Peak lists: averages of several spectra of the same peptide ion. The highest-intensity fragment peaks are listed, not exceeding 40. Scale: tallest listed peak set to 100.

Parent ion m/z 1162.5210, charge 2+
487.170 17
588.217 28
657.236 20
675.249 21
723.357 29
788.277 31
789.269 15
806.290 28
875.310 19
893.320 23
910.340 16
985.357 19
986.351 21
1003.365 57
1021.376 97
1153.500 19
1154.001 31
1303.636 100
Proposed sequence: EDNQTSMSQPPSDAISGEFGVK
Certainty: good, 90%
Alternative assignments: none found
Formula: C96H150N26O39S
Calculated mass: 2323.0274 Da
Intensity explained: 91%
Bonds covered: 7 of 21
Matched peaks:
mz,ion
723.357,y_7
1303.636,y_13
487.170,b_4
588.217,b_5
675.249,b_6
806.290,b_7
893.320,b_8
1021.376,b_9
657.236,b_6-H2O
788.277,b_7-H2O
789.269,b_7-NH3
875.310,b_8-H2O
1003.365,b_9-H2O
1153.500,p-H2O²⁺
1154.001,p-NH3²⁺

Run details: Taxonomy: Zea mays. Fragmentation used: CID.